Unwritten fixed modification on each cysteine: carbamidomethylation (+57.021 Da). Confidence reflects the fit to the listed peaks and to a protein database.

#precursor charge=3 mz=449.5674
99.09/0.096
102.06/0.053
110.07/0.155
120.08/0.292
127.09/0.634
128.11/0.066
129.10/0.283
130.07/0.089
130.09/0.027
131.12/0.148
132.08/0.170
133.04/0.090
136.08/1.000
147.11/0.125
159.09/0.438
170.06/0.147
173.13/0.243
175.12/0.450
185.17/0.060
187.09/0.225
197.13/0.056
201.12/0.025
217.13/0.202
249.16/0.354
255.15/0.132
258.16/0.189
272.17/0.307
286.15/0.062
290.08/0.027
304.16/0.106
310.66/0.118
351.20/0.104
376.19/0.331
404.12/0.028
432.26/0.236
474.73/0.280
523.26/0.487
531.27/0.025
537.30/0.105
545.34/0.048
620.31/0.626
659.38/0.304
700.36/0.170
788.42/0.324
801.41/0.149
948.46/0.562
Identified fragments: 102.06: immonium E, 133.04: immonium C(cam), 159.09: immonium W, 175.12: y1, 258.16: a2, 286.15: b2, 304.16: y2, 404.12: int(CEN), 432.26: y3, 474.73: y7^2, 531.27: y8^2, 545.34: y4, 659.38: y5, 788.42: y6, 948.46: y7
Interpretation: VWICENIKER, 98%
Molecular formula: C59H95N17O17S
Theoretical neutral mass: 1345.6813 Da
Explained intensity: 31%
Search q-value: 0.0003
Order not shown by the fragments: V1-W2

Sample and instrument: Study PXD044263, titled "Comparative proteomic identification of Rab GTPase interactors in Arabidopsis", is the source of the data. In terms of species, the sample is from Arabidopsis thaliana. Sample conditions: strain: Col-0; material: roots; treatment: naphthyl acetic acid; dose: 5 µM; time: 3 days after treatment (17 days growth); medium: 0.3x Murashige and Skoog, 1% sucrose, liquid; extract: anti-GFP co-immunoprecipitation of crosslinked microsomes. Proteins were subjected to digestion with trypsin. Tandem mass spectra were obtained on Q Exactive.